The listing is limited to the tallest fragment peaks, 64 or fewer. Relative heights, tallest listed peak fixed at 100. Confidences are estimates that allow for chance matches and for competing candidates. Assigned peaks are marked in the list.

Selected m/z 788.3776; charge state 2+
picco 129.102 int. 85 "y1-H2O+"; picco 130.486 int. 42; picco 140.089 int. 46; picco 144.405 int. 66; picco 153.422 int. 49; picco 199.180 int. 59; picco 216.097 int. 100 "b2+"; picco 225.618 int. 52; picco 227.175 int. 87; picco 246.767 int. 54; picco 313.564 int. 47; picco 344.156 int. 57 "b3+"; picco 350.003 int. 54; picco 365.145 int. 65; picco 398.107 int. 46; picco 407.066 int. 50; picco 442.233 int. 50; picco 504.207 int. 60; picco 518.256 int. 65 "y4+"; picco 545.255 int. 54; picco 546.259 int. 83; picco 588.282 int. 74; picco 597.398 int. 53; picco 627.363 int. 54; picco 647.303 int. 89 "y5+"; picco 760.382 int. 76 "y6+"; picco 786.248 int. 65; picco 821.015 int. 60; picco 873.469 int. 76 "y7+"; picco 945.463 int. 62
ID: SQQTEELIEENQK (prob. 99%)
PTMs: none
Molecular formula: C64H106N18O28
Precursor error: -1.1 ppm
Share of listed intensity explained: 29%
Measured neutral mass: 1574.741 Da
Order taken from the database: S1-Q2, T4-E6, E10-K13

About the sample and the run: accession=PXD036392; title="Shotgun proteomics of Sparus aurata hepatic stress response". The sample is from Sparus aurata. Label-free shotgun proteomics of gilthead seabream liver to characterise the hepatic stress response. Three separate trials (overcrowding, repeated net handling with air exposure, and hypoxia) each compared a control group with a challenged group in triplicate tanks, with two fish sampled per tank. Experimental condition: material: liver; trial: overcrowding; time: 54 days. Peptides were produced with trypsin as the protease. Instrument for these spectra: Q Exactive.